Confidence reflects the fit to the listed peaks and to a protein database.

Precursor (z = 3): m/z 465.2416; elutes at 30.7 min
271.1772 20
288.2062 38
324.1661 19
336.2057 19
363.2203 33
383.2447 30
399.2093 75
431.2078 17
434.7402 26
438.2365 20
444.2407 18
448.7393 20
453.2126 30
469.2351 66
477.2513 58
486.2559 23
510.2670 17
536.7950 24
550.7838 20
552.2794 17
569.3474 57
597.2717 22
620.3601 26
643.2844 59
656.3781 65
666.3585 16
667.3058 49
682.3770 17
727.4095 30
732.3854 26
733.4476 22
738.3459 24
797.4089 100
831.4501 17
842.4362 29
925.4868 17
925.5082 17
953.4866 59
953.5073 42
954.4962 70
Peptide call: IHSDVDASSVHVK - 0.99
Modified residues: none
Share of listed intensity explained: 27%
Specificity: one end was not made by the enzyme
Stretches of unproven order: I1-D4, S9-V10, H11-K13
Annotated peaks: {"656.3781": "y6", "569.3474": "y5", "667.3058": "b6", "453.2126": "b4", "727.4095": "y7", "383.2447": "y3", "842.4362": "y8", "738.3459": "b7", "324.1661": "int SVH", "336.2057": "int VHV", "552.2794": "b5"}

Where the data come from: Organism: Homo sapiens. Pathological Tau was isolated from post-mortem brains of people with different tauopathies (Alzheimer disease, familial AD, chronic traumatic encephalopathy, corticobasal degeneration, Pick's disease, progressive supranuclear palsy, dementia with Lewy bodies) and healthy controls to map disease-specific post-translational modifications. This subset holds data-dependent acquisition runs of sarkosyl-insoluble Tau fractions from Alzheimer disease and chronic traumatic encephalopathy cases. Conditions of this sample: material: cerebral cortex; clinical group: chronic traumatic encephalopathy; extract: sarkosyl-insoluble fraction. Protein cleavage by trypsin. MS/MS acquired on timsTOF Pro.